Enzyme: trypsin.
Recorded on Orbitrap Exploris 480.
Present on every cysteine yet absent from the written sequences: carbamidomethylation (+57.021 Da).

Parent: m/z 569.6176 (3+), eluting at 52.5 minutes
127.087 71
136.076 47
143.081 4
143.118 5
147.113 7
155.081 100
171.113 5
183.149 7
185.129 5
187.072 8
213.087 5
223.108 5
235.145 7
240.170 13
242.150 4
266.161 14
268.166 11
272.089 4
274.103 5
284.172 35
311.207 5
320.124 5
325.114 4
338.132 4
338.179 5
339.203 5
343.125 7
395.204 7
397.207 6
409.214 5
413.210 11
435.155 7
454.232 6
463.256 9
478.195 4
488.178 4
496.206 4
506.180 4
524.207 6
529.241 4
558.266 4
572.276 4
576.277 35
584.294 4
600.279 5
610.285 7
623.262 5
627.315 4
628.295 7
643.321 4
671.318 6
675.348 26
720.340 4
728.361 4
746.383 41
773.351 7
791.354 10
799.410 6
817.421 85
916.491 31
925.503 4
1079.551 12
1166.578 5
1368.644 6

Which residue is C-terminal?
That is lysine (K).

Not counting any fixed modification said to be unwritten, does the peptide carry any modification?
None to report.

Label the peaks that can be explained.
Imm-Y 136.076 | int(AA) 143.081 | int(VA-CO) 143.118 | y1 147.113 | int(VA) 171.113 | int(VAA) 242.150 | y2-H2O 266.161 | int(PVA) 268.166 | y2 284.172 | int(SSY-H2O) 320.124 | int(SSY) 338.132 | y5^2+ 338.179 | y3-H2O 395.204 | b4 397.207 | y7^2+ 409.214 | y3 413.210 | b5 454.232 | int(VYEH) 529.241 | y4-H2O 558.266 | y4 576.277 | b7-H2O 610.285 | y11^2+ 627.315 | b7 628.295 | y5 675.348 | y6 746.383 | b8-H2O 773.351 | b8 791.354 | y7-H2O 799.410 | y7 817.421 | y8 916.491 | y9 1079.551 | y10 1166.578

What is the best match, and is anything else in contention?
EPVAGSSYVAAVYEHK, very strong